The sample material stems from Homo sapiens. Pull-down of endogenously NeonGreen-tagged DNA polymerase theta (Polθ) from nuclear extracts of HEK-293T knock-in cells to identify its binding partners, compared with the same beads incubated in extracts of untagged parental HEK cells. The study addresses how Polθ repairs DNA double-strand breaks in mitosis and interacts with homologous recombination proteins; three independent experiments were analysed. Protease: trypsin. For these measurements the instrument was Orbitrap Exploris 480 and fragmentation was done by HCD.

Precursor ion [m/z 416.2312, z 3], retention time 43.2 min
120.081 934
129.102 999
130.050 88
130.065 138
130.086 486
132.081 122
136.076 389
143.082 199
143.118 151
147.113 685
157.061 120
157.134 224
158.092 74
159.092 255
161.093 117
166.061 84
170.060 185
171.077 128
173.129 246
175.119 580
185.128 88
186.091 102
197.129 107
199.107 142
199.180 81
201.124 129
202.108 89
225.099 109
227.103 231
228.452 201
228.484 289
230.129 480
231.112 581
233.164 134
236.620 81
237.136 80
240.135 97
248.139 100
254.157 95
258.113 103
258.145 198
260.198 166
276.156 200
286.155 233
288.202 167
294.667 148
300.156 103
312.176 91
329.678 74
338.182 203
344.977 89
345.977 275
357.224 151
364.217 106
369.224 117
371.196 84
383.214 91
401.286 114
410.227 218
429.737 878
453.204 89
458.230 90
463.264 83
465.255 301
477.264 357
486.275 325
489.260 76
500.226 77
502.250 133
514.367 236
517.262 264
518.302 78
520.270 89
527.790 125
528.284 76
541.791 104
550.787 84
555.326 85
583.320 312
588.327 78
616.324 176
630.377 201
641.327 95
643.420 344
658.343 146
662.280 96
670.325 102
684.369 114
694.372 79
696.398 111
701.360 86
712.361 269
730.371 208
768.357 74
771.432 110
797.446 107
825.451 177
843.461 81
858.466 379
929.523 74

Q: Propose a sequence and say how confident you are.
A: QFLSLRPEEK [almost certain, 99%]

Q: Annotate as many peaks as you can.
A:
* 147.113 = y1 +K
* 276.156 = y2 +E
* 502.250 = y4 +PE
* 658.343 = y5 +R
* 329.678 = y5^2
* 771.432 = y6 +L
* 858.466 = y7 +S
* 429.737 = y7^2
* 486.275 = b8^2
* 550.787 = b9^2 +E
* 129.102 = y1-H2O
* 130.086 = y1-NH3
* 258.145 = y2-H2O
* 641.327 = y5-NH3
* 364.217 = b6-H2O^2
* 825.451 = b7-NH3
* 477.264 = b8-H2O^2
* 541.791 = b9-H2O^2
* 248.139 = a2
* 410.227 = parent-H2O^3
* 357.224 = int(SLR)
* 120.081 = imm. F

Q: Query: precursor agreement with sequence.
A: Referenced to the computed m/z of 416.2312, the error is 0.0 ppm.

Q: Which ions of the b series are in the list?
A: b8 and b9.

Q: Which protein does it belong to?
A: ATP-dependent DNA helicase Q4 (RECQL4, O94761), residues 1145 to 1154.

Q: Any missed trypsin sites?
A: No, none.